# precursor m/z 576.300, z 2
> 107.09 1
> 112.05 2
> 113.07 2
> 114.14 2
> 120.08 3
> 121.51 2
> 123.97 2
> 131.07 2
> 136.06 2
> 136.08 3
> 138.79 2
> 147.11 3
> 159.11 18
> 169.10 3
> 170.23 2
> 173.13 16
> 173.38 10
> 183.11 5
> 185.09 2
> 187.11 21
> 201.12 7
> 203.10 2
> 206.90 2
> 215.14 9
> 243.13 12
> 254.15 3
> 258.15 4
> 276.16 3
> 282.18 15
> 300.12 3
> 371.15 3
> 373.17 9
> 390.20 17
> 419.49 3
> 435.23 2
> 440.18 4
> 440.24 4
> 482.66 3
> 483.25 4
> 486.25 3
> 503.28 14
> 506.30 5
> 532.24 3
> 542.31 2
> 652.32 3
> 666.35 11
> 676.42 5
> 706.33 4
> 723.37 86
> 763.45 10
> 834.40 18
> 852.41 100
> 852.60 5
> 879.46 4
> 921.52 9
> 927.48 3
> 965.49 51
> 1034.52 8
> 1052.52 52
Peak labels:
m/z 147.11: y1
m/z 276.16: y2
m/z 390.20: y3
m/z 503.28: y4
m/z 666.35: y5
m/z 723.37: y6
m/z 852.41: y7
m/z 965.49: y8
m/z 483.25: y8++
m/z 1052.52: y9
m/z 187.11: b2
m/z 486.25: b5
m/z 258.15: y2-H2O
m/z 373.17: y3-NH3
m/z 834.40: y7-H2O
m/z 1034.52: y9-H2O
m/z 169.10: b2-H2O
m/z 282.18: b3-H2O
m/z 159.11: a2
m/z 173.13: internal-SI-CO
m/z 183.11: internal-SI-H2O
m/z 201.12: internal-SI
m/z 215.14: internal-IE-CO
m/z 243.13: internal-IE
m/z 136.08: imm Y
Best hit: VSIEGYLNEK
Probability correct: 0.99
Monoisotopic mass: 1150.5870 Da

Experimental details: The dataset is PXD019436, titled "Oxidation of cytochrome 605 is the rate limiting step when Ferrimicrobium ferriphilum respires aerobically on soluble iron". Source organism: Ferrimicrobium acidiphilum DSM 19497. The sample: strain: DSM 19497; material: cells. enzyme=trypsin. Instrument: Orbitrap Fusion; fragmentation: HCD.